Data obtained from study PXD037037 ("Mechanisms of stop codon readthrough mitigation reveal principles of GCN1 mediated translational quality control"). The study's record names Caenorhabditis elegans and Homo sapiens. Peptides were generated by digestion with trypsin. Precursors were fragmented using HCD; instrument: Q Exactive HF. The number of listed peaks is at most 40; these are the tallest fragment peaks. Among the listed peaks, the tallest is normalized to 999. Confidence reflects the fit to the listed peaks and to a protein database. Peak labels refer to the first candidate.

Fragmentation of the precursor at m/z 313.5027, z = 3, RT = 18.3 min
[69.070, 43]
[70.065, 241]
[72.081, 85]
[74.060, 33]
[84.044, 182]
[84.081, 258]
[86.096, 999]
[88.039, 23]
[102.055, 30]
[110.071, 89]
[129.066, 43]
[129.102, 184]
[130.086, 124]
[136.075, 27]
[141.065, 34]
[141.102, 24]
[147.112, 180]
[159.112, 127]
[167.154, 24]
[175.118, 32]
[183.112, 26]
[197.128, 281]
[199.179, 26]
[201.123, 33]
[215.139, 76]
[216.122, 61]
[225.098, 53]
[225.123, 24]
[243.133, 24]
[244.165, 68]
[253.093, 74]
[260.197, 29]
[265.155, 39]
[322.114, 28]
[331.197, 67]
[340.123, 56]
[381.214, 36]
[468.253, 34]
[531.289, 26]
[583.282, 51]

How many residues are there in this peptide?
A total of 8 residues.

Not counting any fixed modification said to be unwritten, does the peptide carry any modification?
Modifications to report: none.

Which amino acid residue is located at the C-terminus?
Lysine, symbol K.

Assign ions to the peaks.
* 147.112 = y1 +K
* 74.060 = y1^2
* 244.165 = y2 +P
* 331.197 = y3 +S
* 468.253 = y4 +H
* 583.282 = y5 +D
* 243.133 = b2 +EL
* 129.102 = y1-H2O
* 130.086 = y1-NH3
* 225.123 = b2-H2O
* 102.055 = a1
* 215.139 = a2
* 225.098 = int. HS
* 253.093 = int. DH
* 322.114 = int. DHS-H2O
* 340.123 = int. DHS
* 70.065 = imm P
* 84.044 = imm E-H2O
* 84.081 = imm K-NH3
* 86.096 = imm L/I
* 88.039 = imm D
* 110.071 = imm H

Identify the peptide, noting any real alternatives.
ELIDHSPK
Conf.: 0.99

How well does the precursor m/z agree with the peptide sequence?
With a calculated m/z of 313.5029, the error comes to -0.7 ppm.

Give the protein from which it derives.
NADH dehydrogenase [ubiquinone] 1 beta subcomplex subunit 5, mitochondrial (NDUFB5, O43674, Homo sapiens), residues 177 to 184.

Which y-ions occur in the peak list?
y1, y2, y3, y4 and y5.

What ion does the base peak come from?
mz=86.096; ion=imm L/I; description=the immonium ion of leucine or isoleucine